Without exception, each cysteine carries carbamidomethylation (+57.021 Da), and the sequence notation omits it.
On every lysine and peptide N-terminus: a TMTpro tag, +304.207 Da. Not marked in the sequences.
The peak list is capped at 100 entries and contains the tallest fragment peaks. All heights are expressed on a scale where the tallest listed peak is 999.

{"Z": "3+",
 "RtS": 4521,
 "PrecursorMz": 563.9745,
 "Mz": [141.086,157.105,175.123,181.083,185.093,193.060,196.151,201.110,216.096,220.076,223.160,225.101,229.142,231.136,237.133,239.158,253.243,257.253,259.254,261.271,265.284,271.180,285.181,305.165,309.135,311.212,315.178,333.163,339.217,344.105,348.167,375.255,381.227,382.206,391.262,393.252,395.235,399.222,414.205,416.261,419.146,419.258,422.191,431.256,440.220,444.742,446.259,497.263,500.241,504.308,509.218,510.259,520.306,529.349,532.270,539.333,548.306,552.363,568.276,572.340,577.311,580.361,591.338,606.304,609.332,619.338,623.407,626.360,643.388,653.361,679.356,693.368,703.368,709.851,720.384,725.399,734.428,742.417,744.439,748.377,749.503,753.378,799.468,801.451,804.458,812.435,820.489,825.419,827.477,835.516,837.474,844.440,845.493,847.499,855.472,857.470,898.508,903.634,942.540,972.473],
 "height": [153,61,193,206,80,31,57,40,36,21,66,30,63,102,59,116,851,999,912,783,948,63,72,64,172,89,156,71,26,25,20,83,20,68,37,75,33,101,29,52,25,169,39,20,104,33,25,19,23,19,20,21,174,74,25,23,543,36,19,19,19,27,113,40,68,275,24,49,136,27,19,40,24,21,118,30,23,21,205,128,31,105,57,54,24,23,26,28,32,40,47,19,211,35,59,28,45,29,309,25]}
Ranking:
1. NEAEPTTNIQIR (prob. 99%)
PTMs: only the fixed ones; Molecular formula: C65[13C]7H121N19[15N]2O25; Monoisotopic mass: 1688.9018 Da; Mass error: -0.1 ppm; Matched intensity: 24%; Cleavages seen: 9 of 11; Protein: NSFL1 cofactor p47 (Nsfl1c, G3H6Y6); Order not fixed by the main ion series: Q10-R12
Interpreted peaks:
548.306	b2
942.540	y8
619.338	b3
845.493	y7
744.439	y6
520.306	a2
419.258	b1
643.388	y5
748.377	b4
720.384	a4
591.338	a3
529.349	y4
271.180	y2-NH3
416.261	y3
626.360	y5-NH3
391.262	a1
827.477	y7-H2O

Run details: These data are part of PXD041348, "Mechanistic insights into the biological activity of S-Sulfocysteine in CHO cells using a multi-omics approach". Material from Cricetulus griseus was analysed. Recorded for this sample: run type: fraction series; strain: CHO-K1 GS; material: cells; extract: tryptic peptides, high pH reversed-phase fraction; fraction: fraction 1. Protease for the digest: trypsin. Spectra were acquired on timsTOF Pro.